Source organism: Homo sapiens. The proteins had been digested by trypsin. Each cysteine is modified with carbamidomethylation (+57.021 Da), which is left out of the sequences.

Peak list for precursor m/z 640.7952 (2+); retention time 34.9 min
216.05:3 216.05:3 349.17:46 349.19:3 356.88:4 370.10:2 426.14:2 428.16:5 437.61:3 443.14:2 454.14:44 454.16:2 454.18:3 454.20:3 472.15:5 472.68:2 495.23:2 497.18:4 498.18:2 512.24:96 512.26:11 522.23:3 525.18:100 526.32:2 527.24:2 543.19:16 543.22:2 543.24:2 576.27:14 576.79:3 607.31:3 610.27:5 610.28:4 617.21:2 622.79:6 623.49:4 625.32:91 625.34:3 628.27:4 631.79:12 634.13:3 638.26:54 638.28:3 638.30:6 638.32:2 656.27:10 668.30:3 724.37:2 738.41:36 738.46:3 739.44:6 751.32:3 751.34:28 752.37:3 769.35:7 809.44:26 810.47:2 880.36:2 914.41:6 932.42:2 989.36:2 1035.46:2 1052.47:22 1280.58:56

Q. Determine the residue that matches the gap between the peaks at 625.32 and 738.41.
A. The residue matching the gap of 113.09 is leucine or isoleucine (L/I), residue mass 113.08.

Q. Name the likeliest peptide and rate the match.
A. EVY(+79.97)ALLYSDK, probability 0.99

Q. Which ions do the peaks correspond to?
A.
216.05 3 ?
216.05 3 ?
349.17 46 y3
349.19 3 ?
356.88 4 ?
370.10 2 ?
426.14 2 ?
428.16 5 int. Y(+79.97)AL
437.61 3 ?
443.14 2 ?
454.14 44 b3-H2O
454.16 2 ?
454.18 3 ?
454.20 3 ?
472.15 5 b3
472.68 2 ?
495.23 2 ?
497.18 4 ?
498.18 2 ?
512.24 96 y4
512.26 11 ?
522.23 3 ?
525.18 100 b4-H2O
526.32 2 ?
527.24 2 ?
543.19 16 b4
543.22 2 ?
543.24 2 ?
576.27 14 y9++
576.79 3 ?
607.31 3 y5-H2O
610.27 5 ?
610.28 4 ?
617.21 2 ?
622.79 6 ?
623.49 4 ?
625.32 91 y5
625.34 3 ?
628.27 4 a5
631.79 12 precursor-H2O++
634.13 3 ?
638.26 54 b5-H2O
638.28 3 ?
638.30 6 ?
638.32 2 ?
656.27 10 b5
668.30 3 ?
724.37 2 ?
738.41 36 y6
738.46 3 ?
739.44 6 ?
751.32 3 ?
751.34 28 b6-H2O
752.37 3 ?
769.35 7 b6
809.44 26 y7
810.47 2 ?
880.36 2 ?
914.41 6 b7-H2O
932.42 2 b7
989.36 2 ?
1035.46 2 y8-NH3
1052.47 22 y8
1280.58 56 precursor

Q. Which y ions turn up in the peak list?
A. y3, y4, y5, y6, y7, y8 and y9.